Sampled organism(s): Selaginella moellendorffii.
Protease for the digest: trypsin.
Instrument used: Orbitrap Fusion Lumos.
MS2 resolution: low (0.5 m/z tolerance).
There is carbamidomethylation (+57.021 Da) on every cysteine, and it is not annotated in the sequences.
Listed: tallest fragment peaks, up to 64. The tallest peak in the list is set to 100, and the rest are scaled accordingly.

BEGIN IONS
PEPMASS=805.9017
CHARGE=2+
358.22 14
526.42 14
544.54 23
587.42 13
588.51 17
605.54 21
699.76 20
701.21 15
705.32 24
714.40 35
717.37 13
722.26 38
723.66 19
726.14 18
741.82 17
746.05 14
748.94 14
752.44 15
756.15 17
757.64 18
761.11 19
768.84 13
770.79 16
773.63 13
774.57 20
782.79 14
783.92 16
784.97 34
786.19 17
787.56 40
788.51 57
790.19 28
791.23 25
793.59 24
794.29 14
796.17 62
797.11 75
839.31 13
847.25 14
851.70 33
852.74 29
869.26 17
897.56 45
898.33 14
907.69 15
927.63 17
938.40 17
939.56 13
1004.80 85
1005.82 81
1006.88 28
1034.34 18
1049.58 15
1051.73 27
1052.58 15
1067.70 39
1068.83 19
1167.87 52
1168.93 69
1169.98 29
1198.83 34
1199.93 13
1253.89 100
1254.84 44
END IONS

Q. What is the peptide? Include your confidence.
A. {"PAEDFSIHGLWPNK": "very high"}

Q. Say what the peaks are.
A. 526.42: y4-H2O or y9^2; 544.54: y4; 714.40: y6; 722.26: y12^2; 757.64: y13^2; 797.11: prec-H2O^2; 851.70: y7; 897.56: b8; 1049.58: b10-H2O; 1051.73: y9; 1052.58: y9 M+1; 1067.70: b10; 1068.83: b10 M+1; 1198.83: y10; 1199.93: y10 M+1; 1253.89: b11; 1254.84: b11 M+1